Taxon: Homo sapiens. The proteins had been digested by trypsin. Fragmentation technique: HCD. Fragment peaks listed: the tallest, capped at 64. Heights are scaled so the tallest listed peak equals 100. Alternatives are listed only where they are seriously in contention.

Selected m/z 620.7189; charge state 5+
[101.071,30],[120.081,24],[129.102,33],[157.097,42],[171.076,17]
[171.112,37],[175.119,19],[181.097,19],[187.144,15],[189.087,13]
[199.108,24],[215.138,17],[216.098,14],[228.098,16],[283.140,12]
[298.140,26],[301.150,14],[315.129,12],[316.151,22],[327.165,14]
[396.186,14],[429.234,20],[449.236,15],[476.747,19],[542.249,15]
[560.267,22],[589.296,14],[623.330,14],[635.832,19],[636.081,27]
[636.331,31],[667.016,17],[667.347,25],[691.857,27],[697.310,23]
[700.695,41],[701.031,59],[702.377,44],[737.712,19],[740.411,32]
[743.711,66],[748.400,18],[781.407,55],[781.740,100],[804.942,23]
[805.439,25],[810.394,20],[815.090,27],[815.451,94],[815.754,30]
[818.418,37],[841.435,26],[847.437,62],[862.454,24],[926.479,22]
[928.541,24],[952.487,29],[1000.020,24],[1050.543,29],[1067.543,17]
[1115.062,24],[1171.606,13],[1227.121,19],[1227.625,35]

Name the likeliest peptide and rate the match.
  VGSTSQPTLETFQDLLHRHPDAFYLAR | secure, 99%

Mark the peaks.
y19+++ isotope at 781.740; y18+++ at 743.711; y21+++ at 847.437; y17+++ isotope at 701.031; y19+++ at 781.407; b2 at 157.097; y17+++ at 700.695; PT-CO internal at 171.112; a2 at 129.102; y6 at 740.411; Imm-Q at 101.071; y8 at 952.487; y17++ at 1050.543; y20+++ at 815.090; y11++ at 691.857; y13++ isotope at 805.439; y16+++ isotope at 667.347; y14++ at 862.454; y18++ at 1115.062; Imm-F at 120.081; y16++ at 1000.020; PT internal at 199.108; y13++ at 804.942; b6 at 560.267; y15++ at 926.479; y1 at 175.119; PT-H2O internal at 181.097; y8++ at 476.747; y12++ at 748.400; y16+++ at 667.016; ST-H2O internal at 171.076; TL internal at 215.138; TL-CO internal at 187.144; y10++ at 623.330; SQ internal at 216.098; b4-H2O at 327.165; ST internal at 189.087; y19++ at 1171.606

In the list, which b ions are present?
b2 and b6.